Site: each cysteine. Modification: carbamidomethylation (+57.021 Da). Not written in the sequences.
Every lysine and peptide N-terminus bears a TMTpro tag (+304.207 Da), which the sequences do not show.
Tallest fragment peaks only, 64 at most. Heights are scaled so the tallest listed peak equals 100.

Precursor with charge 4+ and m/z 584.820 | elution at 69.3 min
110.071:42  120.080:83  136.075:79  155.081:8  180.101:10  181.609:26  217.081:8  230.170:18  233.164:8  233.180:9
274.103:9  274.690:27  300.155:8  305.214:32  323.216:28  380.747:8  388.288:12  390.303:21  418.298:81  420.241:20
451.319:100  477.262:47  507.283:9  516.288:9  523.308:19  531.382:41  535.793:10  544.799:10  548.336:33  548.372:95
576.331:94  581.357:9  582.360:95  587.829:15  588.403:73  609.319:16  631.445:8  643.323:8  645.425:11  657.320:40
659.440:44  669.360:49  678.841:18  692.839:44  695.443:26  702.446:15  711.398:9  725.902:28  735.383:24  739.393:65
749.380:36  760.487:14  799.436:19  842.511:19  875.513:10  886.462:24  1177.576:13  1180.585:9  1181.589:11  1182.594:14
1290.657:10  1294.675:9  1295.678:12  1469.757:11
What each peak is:
m/z 451.319: y1
m/z 548.372: y2
m/z 576.331: b3
m/z 120.080: immonium F
m/z 136.075: immonium Y
m/z 739.393: b4
m/z 669.360: y9^2
m/z 477.262: b2
m/z 110.071: immonium H
m/z 548.336: a3
m/z 305.214: tag ion
m/z 725.902: y10^2
m/z 323.216: y3^2
m/z 274.690: y2^2
m/z 886.462: b5
m/z 420.241: b1
m/z 799.436: y11^2
m/z 587.829: y8^2
m/z 702.446: y4
m/z 645.425: y3
m/z 711.398: a4
m/z 155.081: int GP
What it could be:
1. DGVYFLYEALHGPPK and a sodium ion in place of a proton (+21.982 Da), position not fixed by the fragments - 90%
Source protein: Adenylosuccinate synthetase isozyme 2 (ADSS2, P30520)
Organism: Homo sapiens
Observed mass: 2335.251 Da

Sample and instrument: The sample originates from Homo sapiens. Digestion protease: trypsin. Note that the data were acquired on Orbitrap Eclipse with HCD fragmentation.